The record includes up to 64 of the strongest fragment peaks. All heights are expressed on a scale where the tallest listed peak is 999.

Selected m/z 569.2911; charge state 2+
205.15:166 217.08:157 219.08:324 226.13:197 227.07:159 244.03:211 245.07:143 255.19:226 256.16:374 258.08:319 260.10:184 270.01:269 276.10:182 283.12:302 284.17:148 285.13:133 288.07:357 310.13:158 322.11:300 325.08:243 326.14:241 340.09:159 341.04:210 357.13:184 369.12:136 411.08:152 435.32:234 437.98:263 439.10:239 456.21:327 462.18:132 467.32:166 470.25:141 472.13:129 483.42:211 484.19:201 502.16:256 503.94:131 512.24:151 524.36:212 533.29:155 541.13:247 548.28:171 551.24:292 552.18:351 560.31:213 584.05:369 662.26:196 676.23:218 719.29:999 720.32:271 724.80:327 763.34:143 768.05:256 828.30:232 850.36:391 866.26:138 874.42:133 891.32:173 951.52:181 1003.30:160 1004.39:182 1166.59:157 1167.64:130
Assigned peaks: 322.11 (y2 +FR), 435.32 (y3 +I), 548.28 (y4 +L), 662.26 (y5 +N), 719.29 (y6 +G), 850.36 (y7 +M), 951.52 (y8 +T), 288.07 (b3 +ADT), 270.01 (b3-H2O), 260.10 (a3), 560.31 (precursor-H2O 2+), 720.32 (y6 isotope)
Ranked matches: {"ADTMGNLIFR": "high"}
Calculated monoisotopic mass: 1136.5648 Da
Error: +2.5 ppm
Matched intensity: 26%
Bond coverage: 7 of 9
Source protein: Probable succinyl-CoA:3-ketoacid coenzyme A transferase subunit A (scoA, P42315)
Protein positions: 159-168
Taxon: Bacillus subtilis
Observed mass: 1136.568 Da
Order not fixed by the main ion series: A1-D2, F9-R10

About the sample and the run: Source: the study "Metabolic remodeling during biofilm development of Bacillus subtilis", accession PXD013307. Species of origin: Bacillus subtilis subsp. subtilis NCIB 3610 = ATCC 6051 = DSM 10. The sample: strain: NCIB 3610; material: pellicle biofilm cells; time: 28 h. Protein digestion was performed with trypsin. Precursors were fragmented using HCD. Fragments were measured at unit resolution, so match them within 0.5 m/z.